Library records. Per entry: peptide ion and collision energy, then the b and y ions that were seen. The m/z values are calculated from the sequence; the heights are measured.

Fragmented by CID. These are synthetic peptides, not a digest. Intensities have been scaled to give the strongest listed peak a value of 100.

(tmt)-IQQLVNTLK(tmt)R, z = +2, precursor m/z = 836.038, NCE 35
343.254 <46> (b(1)); 471.313 <44> (b(2)); 480.314 <4> (y(6)^2); 532.377 <11> (y(2)); 599.371 <61> (b(3)); 600.885 <19> (y(8)^2)
645.461 <11> (y(3)); 664.914 <39> (y(9)^2); 712.456 <63> (b(4)); 746.509 <24> (y(4)); 748.982 <100> (b(9)^2); 811.524 <59> (b(5))
860.552 <50> (y(5)); 925.567 <22> (b(6)); 959.620 <67> (y(6)); 1026.615 <19> (b(7)); 1072.704 <41> (y(7)); 1139.699 <13> (b(8))
1200.763 <43> (y(8)); 1328.821 <89> (y(9)); 1496.956 <43> (b(9))

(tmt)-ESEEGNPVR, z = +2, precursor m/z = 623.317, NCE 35
175.119 <2> (y(1)); 274.187 <3> (y(2)); 359.213 <24> (b(1)); 371.240 <14> (y(3)); 444.215 <2> (y(8)^2); 446.245 <8> (b(2))
485.283 <4> (y(4)); 542.305 <88> (y(5)); 575.287 <56> (b(3)); 671.347 <45> (y(6)); 704.330 <68> (b(4)); 761.352 <12> (b(5))
800.390 <8> (y(7)); 875.394 <100> (b(6)); 887.422 <45> (y(8)); 972.447 <12> (b(7)); 1071.516 <52> (b(8))

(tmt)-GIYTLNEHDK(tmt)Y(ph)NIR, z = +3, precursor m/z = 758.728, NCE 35
287.192 <10> (b(1)); 288.203 <6> (y(2)); 323.141 <1> (y(4)^2); 400.276 <12> (b(2)); 402.246 <5> (y(3)); 501.770 <100> (y(5)^2)
559.284 <15> (y(6)^2); 563.339 <7> (b(3)); 579.311 <17> (b(8)^2); 627.813 <51> (y(7)^2); 636.825 <17> (b(9)^2); 645.276 <7> (y(4))
664.387 <19> (b(4)); 692.335 <7> (y(8)^2); 749.356 <5> (y(9)^2); 777.471 <12> (b(5)); 805.898 <3> (y(10)^2); 815.454 <10> (b(10)^2)
856.422 <4> (y(11)^2); 891.514 <20> (b(6)); 936.969 <5> (b(11)^2); 937.954 <11> (y(12)^2); 993.990 <12> (b(12)^2); 994.496 <25> (y(13)^2)
1002.534 <28> (y(5)); 1020.556 <55> (b(7)); 1050.532 <34> (b(13)^2); 1117.560 <6> (y(6)); 1157.615 <10> (b(8)); 1254.619 <4> (y(7))
1272.642 <36> (b(9))

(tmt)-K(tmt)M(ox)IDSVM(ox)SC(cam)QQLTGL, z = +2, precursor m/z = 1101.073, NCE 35
531.314 <2> (y(5)); 587.428 <12> (b(1)); 648.359 <1> (b(7)^2); 659.372 <6> (y(6)); 691.875 <1> (b(8)^2); 734.464 <5> (b(2))
771.890 <6> (b(9)^2); 819.403 <8> (y(7)); 835.919 <30> (b(10)^2); 847.548 <9> (b(3)); 899.949 <64> (b(11)^2); 906.435 <8> (y(8))
956.491 <100> (b(12)^2); 962.575 <69> (b(4)); 1007.015 <90> (b(13)^2); 1035.525 <63> (b(14)^2); 1049.607 <5> (b(5)); 1053.470 <6> (y(9))
1148.675 <16> (b(6)); 1239.571 <13> (y(11)); 1295.710 <14> (b(7)); 1382.742 <3> (b(8)); 1542.773 <3> (b(9)); 1670.832 <6> (b(10))
1798.890 <1> (b(11))

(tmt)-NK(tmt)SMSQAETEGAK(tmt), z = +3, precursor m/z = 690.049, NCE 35
344.213 <3> (b(1)); 351.239 <3> (b(2)^2); 376.276 <19> (y(1)); 394.755 <5> (b(3)^2); 447.313 <10> (y(2)); 460.275 <11> (b(4)^2)
503.791 <10> (b(5)^2); 504.334 <53> (y(3)); 531.785 <2> (y(8)^2); 567.821 <33> (b(6)^2); 575.301 <3> (y(9)^2); 603.339 <30> (b(7)^2)
633.377 <27> (y(4)); 640.821 <4> (y(10)^2); 667.861 <100> (b(8)^2); 701.471 <3> (b(2)); 718.384 <33> (b(9)^2); 734.425 <37> (y(5))
782.906 <50> (b(10)^2); 788.503 <2> (b(3)); 811.416 <23> (b(11)^2); 846.935 <11> (b(12)^2); 862.966 <4> (y(12)^2); 863.467 <20> (y(6))
919.544 <10> (b(4)); 934.504 <15> (y(7)); 1006.576 <3> (b(5)); 1062.563 <2> (y(8)); 1134.634 <2> (b(6)); 1149.595 <4> (y(9))
1205.671 <4> (b(7)); 1280.635 <1> (y(10)); 1334.714 <2> (b(8))

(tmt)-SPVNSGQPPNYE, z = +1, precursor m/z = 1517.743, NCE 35
513.323 <2> (b(3)); 619.272 <27> (y(5)); 627.366 <6> (b(4)); 714.398 <5> (b(5)); 771.420 <9> (b(6)); 891.384 <1> (y(8))
899.478 <100> (b(7)); 996.531 <3> (b(8)); 1201.548 <11> (y(11)); 1207.627 <8> (b(10)); 1370.690 <18> (b(11))

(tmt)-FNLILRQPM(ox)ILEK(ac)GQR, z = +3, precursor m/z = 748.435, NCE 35
303.178 <1> (y(2)); 330.177 <1> (y(5)^2); 360.199 <7> (y(3)); 377.239 <15> (b(1)); 386.719 <2> (y(6)^2); 443.261 <2> (y(7)^2)
491.282 <21> (b(2)); 493.821 <70> (b(6)^2); 516.779 <1> (y(8)^2); 530.305 <96> (y(4)); 557.850 <40> (b(7)^2); 565.305 <14> (y(9)^2)
604.366 <31> (b(3)); 606.377 <8> (b(8)^2); 629.335 <2> (y(10)^2); 659.347 <22> (y(5)); 679.894 <16> (b(9)^2); 707.385 <14> (y(11)^2)
717.450 <63> (b(4)); 736.436 <9> (b(10)^2); 763.927 <10> (y(12)^2); 772.431 <30> (y(6)); 792.979 <33> (b(11)^2); 820.469 <17> (y(13)^2)
830.534 <34> (b(5)); 857.500 <100> (b(12)^2); 877.011 <7> (y(14)^2); 885.515 <23> (y(7)); 934.033 <45> (y(15)^2); 942.553 <24> (b(13)^2)
971.063 <20> (b(14)^2); 986.635 <12> (b(6)); 1032.551 <2> (y(8)); 1035.093 <20> (b(15)^2); 1114.693 <7> (b(7)); 1129.603 <28> (y(9))
1211.746 <1> (b(8)); 1257.662 <7> (y(10))

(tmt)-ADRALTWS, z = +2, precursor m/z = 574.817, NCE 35
292.129 <9> (y(2)); 301.207 <5> (b(1)); 322.190 <5> (b(4)^2); 378.732 <11> (b(5)^2); 393.177 <3> (y(3)); 416.234 <40> (b(2))
429.256 <24> (b(6)^2); 506.261 <1> (y(4)); 522.295 <100> (b(7)^2); 643.372 <2> (b(4)); 733.399 <36> (y(6)); 756.457 <7> (b(5))
848.426 <6> (y(7)); 857.504 <14> (b(6)); 1043.583 <1> (b(7))

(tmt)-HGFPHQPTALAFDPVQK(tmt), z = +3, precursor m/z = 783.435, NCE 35
302.205 <2> (y(3)^2); 350.731 <4> (y(4)^2); 367.229 <3> (b(1)); 376.276 <26> (y(1)); 403.219 <4> (b(5)^2); 424.251 <3> (b(2))
467.248 <27> (b(6)^2); 504.334 <8> (y(2)); 515.775 <5> (b(7)^2); 566.298 <7> (b(8)^2); 571.319 <14> (b(3)); 573.840 <4> (y(8)^2)
601.817 <14> (b(9)^2); 603.403 <10> (y(3)); 609.358 <3> (y(9)^2); 658.359 <49> (b(10)^2); 659.882 <22> (y(10)^2); 668.372 <4> (b(4))
693.878 <55> (b(11)^2); 700.456 <65> (y(4)); 708.408 <13> (y(11)^2); 767.412 <54> (b(12)^2); 772.438 <17> (y(12)^2); 805.431 <11> (b(5))
815.482 <30> (y(5)); 824.925 <100> (b(13)^2); 840.967 <5> (y(13)^2); 873.452 <9> (b(14)^2); 889.494 <7> (y(14)^2); 922.986 <6> (b(15)^2)
933.489 <23> (b(6)); 962.551 <36> (y(6)); 987.015 <11> (b(16)^2); 991.539 <6> (y(16)^2); 1030.542 <4> (b(7)); 1033.588 <16> (y(7))
1131.590 <1> (b(8)); 1146.672 <4> (y(8)); 1202.627 <1> (b(9)); 1217.709 <1> (y(9)); 1315.711 <1> (b(10)); 1318.757 <3> (y(10))
1415.810 <8> (y(11)); 1648.843 <2> (b(13))

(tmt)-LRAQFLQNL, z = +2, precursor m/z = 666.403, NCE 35
246.145 <1> (y(2)); 423.263 <2> (b(5)^2); 479.805 <7> (b(6)^2); 499.355 <2> (b(2)); 543.835 <33> (b(7)^2); 570.393 <2> (b(3))
600.856 <100> (b(8)^2); 634.356 <1> (y(5)); 698.451 <3> (b(4)); 845.519 <4> (b(5)); 958.604 <9> (b(6)); 989.553 <2> (y(8))
1086.662 <10> (b(7))

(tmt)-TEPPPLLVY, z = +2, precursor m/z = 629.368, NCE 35
281.150 <33> (y(2)); 460.260 <22> (b(2)); 798.476 <22> (y(7)); 864.503 <56> (b(6)); 977.587 <100> (b(7))

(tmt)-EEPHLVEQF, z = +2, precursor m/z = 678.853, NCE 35
294.145 <6> (y(2)); 359.213 <4> (b(1)); 361.687 <33> (b(4)^2); 418.229 <42> (b(5)^2); 423.187 <5> (y(3)); 467.763 <38> (b(6)^2)
488.255 <27> (b(2)); 522.256 <5> (y(4)); 532.285 <73> (b(7)^2); 585.308 <4> (b(3)); 596.314 <100> (b(8)^2); 635.340 <13> (y(5))
722.367 <23> (b(4)); 835.451 <34> (b(5)); 869.452 <14> (y(7)); 934.520 <59> (b(6)); 1063.562 <24> (b(7))

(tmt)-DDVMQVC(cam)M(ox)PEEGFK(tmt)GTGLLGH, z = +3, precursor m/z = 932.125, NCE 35
326.182 <10> (y(3)); 345.197 <30> (b(1)); 439.266 <5> (y(4)); 460.224 <50> (b(2)); 496.288 <15> (y(5)); 506.311 <10> (y(8)^2)
559.292 <40> (b(3)); 579.845 <10> (y(9)^2); 597.336 <10> (y(6)); 608.356 <30> (y(10)^2); 654.357 <35> (y(7)); 672.877 <15> (y(11)^2)
690.333 <30> (b(4)); 737.399 <15> (y(12)^2); 785.925 <85> (y(13)^2); 818.392 <75> (b(5)); 859.443 <30> (y(14)^2); 917.460 <75> (b(6))
939.458 <5> (y(15)^2); 988.992 <10> (y(16)^2); 1011.615 <25> (y(8)); 1053.021 <10> (y(17)^2); 1071.010 <50> (b(14)^2); 1077.491 <35> (b(7))
1099.520 <20> (b(15)^2); 1118.542 <25> (y(18)^2); 1150.044 <15> (b(16)^2); 1158.683 <15> (y(9)); 1168.076 <20> (y(19)^2); 1178.555 <25> (b(17)^2)
1215.705 <35> (y(10)); 1224.526 <60> (b(8)); 1225.589 <50> (y(20)^2); 1235.097 <95> (b(18)^2); 1291.639 <100> (b(19)^2); 1320.150 <80> (b(20)^2)
1321.579 <10> (b(9)); 1344.747 <10> (y(11)); 1450.621 <10> (b(10)); 1473.790 <5> (y(12)); 1570.843 <40> (y(13)); 1579.664 <15> (b(11))